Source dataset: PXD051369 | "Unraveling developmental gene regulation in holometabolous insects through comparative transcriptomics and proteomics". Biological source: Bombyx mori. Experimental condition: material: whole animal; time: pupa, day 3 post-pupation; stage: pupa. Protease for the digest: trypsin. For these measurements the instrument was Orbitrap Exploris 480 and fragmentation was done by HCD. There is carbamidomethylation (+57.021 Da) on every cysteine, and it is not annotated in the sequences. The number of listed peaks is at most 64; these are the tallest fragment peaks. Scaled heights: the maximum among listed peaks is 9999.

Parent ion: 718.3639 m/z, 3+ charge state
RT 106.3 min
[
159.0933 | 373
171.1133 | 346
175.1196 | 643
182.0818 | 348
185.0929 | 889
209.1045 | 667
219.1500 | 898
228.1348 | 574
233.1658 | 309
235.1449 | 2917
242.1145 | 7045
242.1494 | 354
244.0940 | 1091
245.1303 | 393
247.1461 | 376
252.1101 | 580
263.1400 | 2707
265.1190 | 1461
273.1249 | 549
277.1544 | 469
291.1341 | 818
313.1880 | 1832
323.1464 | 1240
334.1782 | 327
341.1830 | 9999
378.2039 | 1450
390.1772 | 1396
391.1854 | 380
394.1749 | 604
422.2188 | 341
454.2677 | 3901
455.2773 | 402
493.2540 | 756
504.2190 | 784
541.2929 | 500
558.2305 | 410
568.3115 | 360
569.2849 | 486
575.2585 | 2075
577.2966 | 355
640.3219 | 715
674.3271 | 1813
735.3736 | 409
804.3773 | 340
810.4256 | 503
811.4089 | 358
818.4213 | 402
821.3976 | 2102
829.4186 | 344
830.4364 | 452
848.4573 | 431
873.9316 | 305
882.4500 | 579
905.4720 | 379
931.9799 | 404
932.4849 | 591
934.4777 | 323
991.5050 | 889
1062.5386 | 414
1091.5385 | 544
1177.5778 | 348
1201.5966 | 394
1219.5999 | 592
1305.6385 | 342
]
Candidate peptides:
1. YVAGSVTGLGADAGLFVANHAY - 99%
Molecular formula: C98H145N25O30 | Calculated mass: 2152.0589 Da | Error: +5.1 ppm | Share of listed intensity explained: 39% | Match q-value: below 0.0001 | Measured neutral mass: 2152.070 Da
Fragment ions:
235.1449,a2
263.1400,b2
821.3976,y7
575.2585,y5
674.3271,y6
390.1772,y3
323.1464,internal ANH
244.0940,internal GAD
991.5050,y9
504.2190,y4
1219.5999,b14
228.1348,internal VAG
1091.5385,b12
830.4364,b9-18
848.4573,b9
1062.5386,y10
558.2305,y5-17
735.3736,b8
1201.5966,b14-18
245.1303,b2-18
905.4720,b10
577.2966,b6
242.1494,internal LGA
182.0818,y1
1177.5778,y11
829.4186,y17-18^2
1305.6385,y13
422.2188,internal VANH
804.3773,y7-17
334.1782,b3
934.4777,y8